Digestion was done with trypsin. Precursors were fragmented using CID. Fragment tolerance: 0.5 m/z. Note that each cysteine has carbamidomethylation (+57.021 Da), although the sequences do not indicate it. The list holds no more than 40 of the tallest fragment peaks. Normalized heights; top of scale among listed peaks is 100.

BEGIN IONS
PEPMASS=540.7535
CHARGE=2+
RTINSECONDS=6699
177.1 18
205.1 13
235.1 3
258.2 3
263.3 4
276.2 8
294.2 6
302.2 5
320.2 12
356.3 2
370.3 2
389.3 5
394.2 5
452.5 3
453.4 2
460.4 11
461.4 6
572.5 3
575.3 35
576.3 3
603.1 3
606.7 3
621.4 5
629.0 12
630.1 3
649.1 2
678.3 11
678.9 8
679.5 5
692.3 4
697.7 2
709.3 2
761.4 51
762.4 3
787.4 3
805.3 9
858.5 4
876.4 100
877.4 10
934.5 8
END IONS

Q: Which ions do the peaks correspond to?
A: 276.2 y2 +EK | 389.3 y3 +I | 460.4 y4 +A | 575.3 y5 +D | 761.4 y6 +W | 876.4 y7 +D | 205.1 b2 +GF | 320.2 b3 +D | 621.4 b5 +WD | 692.3 b6 +A | 805.3 b7 +I | 934.5 b8 +E | 258.2 y2-H2O | 858.5 y7-H2O | 302.2 b3-H2O | 787.4 b7-H2O | 177.1 a2 | 576.3 y5 13C | 762.4 y6 13C | 877.4 y7 13C

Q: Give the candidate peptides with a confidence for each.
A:
#1 GFDWDAIEK (very high)

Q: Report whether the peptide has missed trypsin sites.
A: The peptide contains none.

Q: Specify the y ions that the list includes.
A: y2, y3, y4, y5, y6 and y7.

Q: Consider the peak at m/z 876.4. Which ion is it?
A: The annotation at m/z 876.4 is y7, which stands for the last 7 residues (DWDAIEK), charge 1+.